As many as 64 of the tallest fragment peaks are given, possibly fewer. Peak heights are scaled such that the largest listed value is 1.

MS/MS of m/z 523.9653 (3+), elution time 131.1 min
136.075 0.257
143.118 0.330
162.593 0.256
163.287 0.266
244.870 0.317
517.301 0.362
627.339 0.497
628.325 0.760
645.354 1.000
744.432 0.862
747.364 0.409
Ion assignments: 517.301 y4, 627.339 y5-H2O, 628.325 y5-NH3, 645.354 y5, 744.432 y6
Candidate peptides:
1. ATQLLEGLVQELQK (confidence 0.60)
Neutral mass: 1568.874 Da

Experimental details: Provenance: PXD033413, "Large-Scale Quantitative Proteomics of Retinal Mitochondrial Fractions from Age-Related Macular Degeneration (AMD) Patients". Species: Homo sapiens. Recorded for this sample: material: retinal pigment epithelium, organelle-enriched fraction; clinical group: early AMD (Minnesota Grading System stage 2). Proteolysis: trypsin. Instrument: Orbitrap Fusion Lumos.